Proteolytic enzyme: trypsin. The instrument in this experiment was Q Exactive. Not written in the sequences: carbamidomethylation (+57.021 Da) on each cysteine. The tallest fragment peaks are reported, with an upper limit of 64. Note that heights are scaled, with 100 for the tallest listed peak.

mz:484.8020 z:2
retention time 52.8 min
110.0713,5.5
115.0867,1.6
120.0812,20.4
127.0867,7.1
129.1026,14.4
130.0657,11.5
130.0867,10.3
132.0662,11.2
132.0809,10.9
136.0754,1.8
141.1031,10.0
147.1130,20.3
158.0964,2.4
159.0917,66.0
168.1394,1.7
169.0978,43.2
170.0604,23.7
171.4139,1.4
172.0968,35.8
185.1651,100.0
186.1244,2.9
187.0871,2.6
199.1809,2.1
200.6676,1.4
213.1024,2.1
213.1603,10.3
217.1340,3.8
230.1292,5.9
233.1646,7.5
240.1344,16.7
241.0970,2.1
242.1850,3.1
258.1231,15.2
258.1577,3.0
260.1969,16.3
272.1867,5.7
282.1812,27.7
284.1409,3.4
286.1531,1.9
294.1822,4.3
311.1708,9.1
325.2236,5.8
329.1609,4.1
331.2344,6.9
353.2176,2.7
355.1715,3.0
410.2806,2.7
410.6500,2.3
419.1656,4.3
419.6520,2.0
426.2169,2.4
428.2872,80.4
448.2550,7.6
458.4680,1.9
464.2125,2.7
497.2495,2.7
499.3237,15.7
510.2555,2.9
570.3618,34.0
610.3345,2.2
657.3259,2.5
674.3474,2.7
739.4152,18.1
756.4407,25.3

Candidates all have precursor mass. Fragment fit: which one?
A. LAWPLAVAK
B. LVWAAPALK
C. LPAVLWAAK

Best fit: B

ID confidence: 99%
Fragment annotation: 129.1026 y1-H2O; 130.0867 y1-NH3; 141.1031 internal AP-CO; 147.1130 y1; 159.0917 imm W; 169.0978 internal AP; 185.1651 a2; 213.1603 b2; 230.1292 internal WA-CO; 240.1344 internal AAP; 242.1850 y2-H2O; 258.1231 internal WA; 260.1969 y2; 282.1812 internal PAL; 286.1531 internal VW; 311.1708 internal AAPA; 329.1609 internal WAA; 331.2344 y3; 353.2176 internal APAL; 426.2169 internal WAAP; 428.2872 y4; 499.3237 y5; 570.3618 y6; 739.4152 y7-NH3; 756.4407 y7